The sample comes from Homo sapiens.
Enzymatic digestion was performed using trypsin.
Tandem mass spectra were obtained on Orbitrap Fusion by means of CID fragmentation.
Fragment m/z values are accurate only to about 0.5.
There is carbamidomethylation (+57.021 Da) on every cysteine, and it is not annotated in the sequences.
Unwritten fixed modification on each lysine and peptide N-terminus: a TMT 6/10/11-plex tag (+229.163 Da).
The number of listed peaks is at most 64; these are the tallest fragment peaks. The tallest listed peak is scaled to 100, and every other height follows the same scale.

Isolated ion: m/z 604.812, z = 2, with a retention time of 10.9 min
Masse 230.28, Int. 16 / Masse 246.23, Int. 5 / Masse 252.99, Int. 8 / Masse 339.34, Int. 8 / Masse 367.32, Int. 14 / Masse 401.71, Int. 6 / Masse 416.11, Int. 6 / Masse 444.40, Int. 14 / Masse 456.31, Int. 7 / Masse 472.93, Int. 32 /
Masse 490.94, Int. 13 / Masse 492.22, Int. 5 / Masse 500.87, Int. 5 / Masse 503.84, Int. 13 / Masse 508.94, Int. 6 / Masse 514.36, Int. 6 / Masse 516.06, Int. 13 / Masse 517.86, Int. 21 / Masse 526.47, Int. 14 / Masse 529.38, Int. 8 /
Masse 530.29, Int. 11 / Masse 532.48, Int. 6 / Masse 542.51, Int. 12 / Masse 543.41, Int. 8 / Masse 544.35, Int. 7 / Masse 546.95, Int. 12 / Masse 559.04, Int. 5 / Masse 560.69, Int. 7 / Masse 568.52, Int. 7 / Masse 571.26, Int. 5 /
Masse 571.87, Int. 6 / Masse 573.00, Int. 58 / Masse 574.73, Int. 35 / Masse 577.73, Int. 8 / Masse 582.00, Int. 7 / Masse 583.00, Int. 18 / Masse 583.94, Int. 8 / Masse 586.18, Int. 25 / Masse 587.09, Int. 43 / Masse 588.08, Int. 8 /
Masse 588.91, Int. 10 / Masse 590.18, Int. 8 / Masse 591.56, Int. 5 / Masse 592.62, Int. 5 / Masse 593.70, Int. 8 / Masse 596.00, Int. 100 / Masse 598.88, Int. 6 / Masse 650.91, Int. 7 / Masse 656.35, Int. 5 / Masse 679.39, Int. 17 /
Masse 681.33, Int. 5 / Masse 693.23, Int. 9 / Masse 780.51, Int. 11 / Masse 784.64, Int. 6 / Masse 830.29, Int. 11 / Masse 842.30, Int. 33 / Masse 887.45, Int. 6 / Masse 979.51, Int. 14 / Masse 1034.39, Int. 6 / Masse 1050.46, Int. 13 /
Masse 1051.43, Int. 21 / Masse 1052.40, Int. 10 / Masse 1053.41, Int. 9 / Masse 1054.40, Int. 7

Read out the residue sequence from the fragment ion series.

The precursor ion at m/z 604.812 carries charge 2+, so its neutral mass is 1207.609 Da.

Starting from water plus a proton (19.018), the y series reads from the C-terminus:
y ion 516.06: +497.04 = residues left unassigned
y ion 679.39: +163.33 = Y
y ion 842.30: +162.91 = Y
Gap from the last y ion to MH+: 366.32 = H with the terminal +229.16

b series, N-terminal end first, starting from the mass of a proton (1.007):
b1 367.32: +366.31 = H with the terminal +229.16
b2 530.29: +162.97 = Y
b3 693.23: +162.94 = Y
b4 830.29: +137.06 = H
b5 887.45: +57.16 = G
b6 1034.39: +146.94 = F
Whole peptide (MH+, less water) minus the last b ion: 156.22 = R

The matched sequence, HYYHGFR, has a theoretical mass of 1207.609 Da.

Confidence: confident, 98%
Peak labels: 516.06 = y4+, 679.39 = y5+, 842.30 = y6+, 367.32 = b1+, 530.29 = b2+, 693.23 = b3+, 830.29 = b4+, 887.45 = b5+, 444.40 = b5++, 1034.39 = b6+, 517.86 = b6++, 339.34 = a1+, 596.00 = p-H2O++